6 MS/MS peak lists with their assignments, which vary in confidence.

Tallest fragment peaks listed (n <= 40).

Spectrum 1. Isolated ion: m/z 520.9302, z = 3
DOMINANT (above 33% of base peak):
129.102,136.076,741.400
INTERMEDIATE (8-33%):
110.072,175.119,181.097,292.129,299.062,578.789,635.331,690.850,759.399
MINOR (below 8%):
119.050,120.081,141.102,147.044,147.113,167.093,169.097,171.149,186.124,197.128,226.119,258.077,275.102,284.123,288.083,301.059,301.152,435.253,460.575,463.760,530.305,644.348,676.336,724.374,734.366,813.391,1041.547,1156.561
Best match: YQIDDK(cam)PNNQIR
Confidence: likely
Alternatives: YQIDD(cam)KPNNQIR - unlikely
Peaks accounted for for the first candidate: 136.076 imm(Y), 175.119 y1+, 275.102 b2-NH3+, 292.129 b2+, 301.152 DK(cam) internal, 463.760 y7++, 530.305 y4+, 578.789 y9++, 635.331 y10++, 644.348 y5+, 690.850 y11-NH3++, 724.374 y6-NH3+, 741.400 y6+, 1041.547 y8+, 1156.561 y9+

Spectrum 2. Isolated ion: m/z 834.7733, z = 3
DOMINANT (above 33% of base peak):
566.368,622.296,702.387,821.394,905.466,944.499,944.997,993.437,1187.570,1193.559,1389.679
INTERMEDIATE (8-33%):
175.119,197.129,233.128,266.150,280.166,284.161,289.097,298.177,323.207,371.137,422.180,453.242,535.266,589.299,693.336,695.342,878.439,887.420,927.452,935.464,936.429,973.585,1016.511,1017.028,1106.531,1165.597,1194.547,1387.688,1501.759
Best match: KNVEPFTSVLSLPYPFASEINK, carrying a sodium ion in place of a proton (+21.982 Da) at an undetermined site
Confidence: unlikely
Peaks accounted for: 453.242 b4-H2O+, 927.452 y8+, 1016.511 y18++, 1187.570 y10+, 1387.688 y12+

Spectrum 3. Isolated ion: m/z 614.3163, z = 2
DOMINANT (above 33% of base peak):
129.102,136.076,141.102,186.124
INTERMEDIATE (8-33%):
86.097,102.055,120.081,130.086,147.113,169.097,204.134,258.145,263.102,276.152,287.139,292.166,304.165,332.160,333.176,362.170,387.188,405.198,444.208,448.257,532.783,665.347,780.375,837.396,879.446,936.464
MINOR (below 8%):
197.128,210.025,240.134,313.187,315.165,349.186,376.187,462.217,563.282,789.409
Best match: YK(cam)VDFIEEK
Confidence: possible
Alternatives: (cam)-YKVDFIEEK - unlikely
Peaks accounted for for the first candidate: 86.097 imm(L/I), 102.055 imm(E), 120.081 imm(F), 129.102 y1-H2O+, 130.086 y1-NH3+, 136.076 imm(Y), 147.113 y1+, 258.145 y2-H2O+, 263.102 DF internal, 276.152 y2+, 332.160 b2-NH3+, 333.176 y5++, 349.186 b2+, 362.170 VDF internal, 376.187 DFI internal, 387.188 y3-H2O+, 405.198 y3+, 448.257 b3+, 532.783 y8++, 563.282 b4+, 665.347 y5+, 780.375 y6+, 879.446 y7+

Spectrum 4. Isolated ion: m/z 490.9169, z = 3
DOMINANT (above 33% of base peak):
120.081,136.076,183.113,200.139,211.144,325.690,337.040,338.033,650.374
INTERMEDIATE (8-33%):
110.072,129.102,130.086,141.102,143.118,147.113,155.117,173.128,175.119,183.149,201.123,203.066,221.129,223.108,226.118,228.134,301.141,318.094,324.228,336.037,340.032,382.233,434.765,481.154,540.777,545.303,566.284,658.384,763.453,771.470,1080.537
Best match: NLYSDDIPH(cam)ALR
Confidence: unlikely
Peaks accounted for: 110.072 imm(H), 136.076 imm(Y), 175.119 y1+, 183.149 IP-CO internal, 200.139 a2+, 203.066 SD internal, 211.144 IP internal, 228.134 b2+, 318.094 SDD internal, 325.690 y5++, 382.233 y6++, 481.154 YSDD internal, 540.777 y9++, 650.374 y5+, 763.453 y6+, 1080.537 y9+

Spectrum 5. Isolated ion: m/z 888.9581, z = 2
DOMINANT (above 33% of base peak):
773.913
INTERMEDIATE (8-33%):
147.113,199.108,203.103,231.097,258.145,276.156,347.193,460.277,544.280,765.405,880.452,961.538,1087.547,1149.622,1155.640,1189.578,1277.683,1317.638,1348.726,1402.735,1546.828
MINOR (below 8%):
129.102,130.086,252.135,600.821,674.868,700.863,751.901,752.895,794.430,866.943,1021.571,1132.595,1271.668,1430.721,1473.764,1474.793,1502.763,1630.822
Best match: no confident match

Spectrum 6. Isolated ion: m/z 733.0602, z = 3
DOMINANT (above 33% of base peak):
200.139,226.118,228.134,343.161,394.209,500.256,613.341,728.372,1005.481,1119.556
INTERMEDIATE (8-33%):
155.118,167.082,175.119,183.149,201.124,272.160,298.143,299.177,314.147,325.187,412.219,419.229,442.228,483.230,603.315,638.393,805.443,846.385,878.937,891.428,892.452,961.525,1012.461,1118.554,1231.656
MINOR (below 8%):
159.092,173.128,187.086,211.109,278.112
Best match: (cam)-GLDVPQVSLIINYDLPNNR
Confidence: likely
Peaks accounted for: 173.128 SL-CO internal, 175.119 y1+, 200.139 a2+, 201.124 SL internal, 226.118 PQ internal, 228.134 b2+, 278.112 NY internal, 325.187 VPQ internal, 343.161 b3+, 412.219 PQVS internal, 442.228 b4+, 483.230 y4-NH3+, 500.256 y4+, 613.341 y5+, 728.372 y6+, 891.428 y7+, 1005.481 y8+, 1118.554 y9+, 1119.556 y9+ iso1, 1231.656 y10+

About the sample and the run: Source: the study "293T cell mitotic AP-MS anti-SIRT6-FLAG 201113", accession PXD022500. The sample material stems from Homo sapiens. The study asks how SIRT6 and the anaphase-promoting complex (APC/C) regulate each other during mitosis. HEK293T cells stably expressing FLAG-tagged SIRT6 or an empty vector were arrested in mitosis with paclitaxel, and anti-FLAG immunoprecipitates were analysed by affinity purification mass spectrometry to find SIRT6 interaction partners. Proteins were subjected to digestion with trypsin. Recorded with HCD fragmentation (instrument: Q Exactive HF).